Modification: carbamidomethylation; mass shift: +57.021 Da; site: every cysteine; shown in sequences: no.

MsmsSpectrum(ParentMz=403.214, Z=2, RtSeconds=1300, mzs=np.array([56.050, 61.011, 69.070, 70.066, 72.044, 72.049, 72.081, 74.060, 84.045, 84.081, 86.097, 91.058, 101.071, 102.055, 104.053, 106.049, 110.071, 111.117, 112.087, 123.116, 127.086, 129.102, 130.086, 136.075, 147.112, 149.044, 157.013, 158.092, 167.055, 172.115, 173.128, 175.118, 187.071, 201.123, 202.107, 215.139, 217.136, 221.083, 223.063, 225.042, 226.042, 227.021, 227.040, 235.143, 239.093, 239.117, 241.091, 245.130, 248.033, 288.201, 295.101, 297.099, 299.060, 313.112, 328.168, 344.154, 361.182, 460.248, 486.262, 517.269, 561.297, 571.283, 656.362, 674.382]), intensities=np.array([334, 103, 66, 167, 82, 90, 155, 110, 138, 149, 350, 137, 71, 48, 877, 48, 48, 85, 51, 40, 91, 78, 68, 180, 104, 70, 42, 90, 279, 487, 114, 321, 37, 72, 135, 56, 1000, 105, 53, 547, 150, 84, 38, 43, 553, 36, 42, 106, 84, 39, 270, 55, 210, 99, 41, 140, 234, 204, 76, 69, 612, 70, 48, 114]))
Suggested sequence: MLTVGER
Chance of being right: 99%
Monoisotopic mass: 804.4164 Da | Explained intensity: 47% | Bond coverage: 5 of 6 | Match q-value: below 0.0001 | Organism: Nitrospira moscoviensis | Precursor neutral mass: 804.413 Da
Fragment matches: 72.081 (imm. V), 74.060 (imm. T), 84.045 (imm. E-H2O), 86.097 (imm. L/I), 102.055 (imm. E), 104.053 (imm. M), 112.087 (imm. R-NH3), 158.092 (y1-NH3), 173.128 (internal TV-CO), 175.118 (y1), 187.071 (internal GE), 201.123 (internal TV), 215.139 (internal LT), 217.136 (a2), 245.130 (b2), 328.168 (b3-H2O), 344.154 (y3-NH3), 361.182 (y3), 460.248 (y4), 561.297 (y5), 656.362 (y6-H2O), 674.382 (y6)

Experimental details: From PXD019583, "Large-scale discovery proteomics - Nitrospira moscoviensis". The origin of the sample is Nitrospira moscoviensis. Conditions of this sample: run type: fraction series; strain: M-1; genome: NZ_CP011801.1; material: cells; medium: NOB mineral salts medium with nitrite; setting: membrane bioreactor, steady state; extract: soluble protein fraction, high pH reversed-phase fractionated; fraction: high pH fraction 8. Enzymatic digestion was performed using trypsin. The spectra were recorded on Q Exactive.